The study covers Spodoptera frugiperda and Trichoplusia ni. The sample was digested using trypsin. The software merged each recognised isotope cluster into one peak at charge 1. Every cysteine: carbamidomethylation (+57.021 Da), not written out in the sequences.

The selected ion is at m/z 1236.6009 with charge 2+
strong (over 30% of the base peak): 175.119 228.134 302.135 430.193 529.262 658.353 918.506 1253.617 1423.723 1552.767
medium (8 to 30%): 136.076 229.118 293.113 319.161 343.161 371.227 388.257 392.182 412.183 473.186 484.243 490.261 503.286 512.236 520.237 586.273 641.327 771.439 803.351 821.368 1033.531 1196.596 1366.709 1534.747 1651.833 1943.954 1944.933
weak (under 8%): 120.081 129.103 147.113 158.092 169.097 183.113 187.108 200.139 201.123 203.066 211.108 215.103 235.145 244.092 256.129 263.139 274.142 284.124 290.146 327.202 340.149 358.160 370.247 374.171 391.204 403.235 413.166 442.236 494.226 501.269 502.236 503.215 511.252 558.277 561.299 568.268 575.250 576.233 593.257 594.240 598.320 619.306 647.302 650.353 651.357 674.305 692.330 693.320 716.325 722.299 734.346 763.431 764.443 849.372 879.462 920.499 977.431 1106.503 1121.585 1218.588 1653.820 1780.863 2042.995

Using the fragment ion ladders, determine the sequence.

Precursor record: m/z 1236.6009 | charge 2+ | neutral mass 2471.187 Da.

y series, C-terminal residue first, counted from water plus a proton (19.018):
y1 175.119: +156.101 = R
y2 290.146: +115.027 = D
y3 403.235: +113.089 = L/I
y4 490.261: +87.026 = S
y5 561.299: +71.038 = A
y6 658.353: +97.054 = P
y7 771.439: +113.086 = L/I
y8 918.506: +147.067 = F
y9 1033.531: +115.025 = D
y10 1196.596: +163.065 = Y
y11 1253.617: +57.021 = G
y12 1366.709: +113.092 = L/I
y13 1423.723: +57.014 = G
y14 1552.767: +129.044 = E
y15 1651.833: +99.066 = V
y16 1780.863: +129.030 = E
y18 2042.995: +262.132 = a gap that fits V + Y (order open)
Delta (MH+ - last y): 429.20 = an open gap

b ions: N-terminus first, starting mass one proton (1.007):
b2 203.066: +202.059 = a gap that fits A + M, or D + S (order open)
b3 302.135: +99.069 = V
b4 430.193: +128.058 = Q
b5 529.262: +99.069 = V
b6 692.330: +163.068 = Y
b7 821.368: +129.038 = E
b 1106.503: +285.135 = a gap that fits E + R, or V + W (order open)

That gives {202.059}VQVYEVEGLGYDFLPASLDR; these steps do not settle the rest. Each L may be isoleucine.

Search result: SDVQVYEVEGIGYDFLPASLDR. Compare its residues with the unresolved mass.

SD weighs 202.059, for the gap of 202.059.
The peptide's calculated mass is 2471.186 Da.

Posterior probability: 99%
Interpreted peaks:
F immonium	120.081
Y immonium	136.076
y1-NH3	158.092
PA internal	169.097
y1	175.119
SL-H2O internal	183.113
DV-CO internal	187.108
VQ-CO internal	200.139
SL internal	201.123
b2	203.066
EV-H2O internal	211.108
DV internal	215.103
VQ internal	228.134
EV internal	229.118
VY-CO internal	235.145
PAS internal	256.129
VY internal	263.139
a3	274.142
b3-H2O	284.124
y2	290.146
YE internal	293.113
b3	302.135
VQV internal	327.202
EVE-H2O internal	340.149
DVQ internal	343.161
EVE internal	358.160
VYE-H2O internal	374.171
VYE internal	392.182
y3	403.235
b4-H2O	412.183
b4-NH3	413.166
b4	430.193
PASLD internal	484.243
y4	490.261
a5	501.269
b5-H2O	511.252
b5-NH3	512.236
QVYE internal	520.237
b5	529.262
y5	561.299
y6-NH3	641.327
y6	658.353
b6	692.330
y7	771.439
b7-H2O	803.351
b7	821.368
y8	918.506
y9	1033.531
b10	1106.503
y10	1196.596
y11	1253.617
y12	1366.709
y13	1423.723
y14-H2O	1534.747
y14	1552.767
y15	1651.833
y16	1780.863
y17	1943.954
y18	2042.995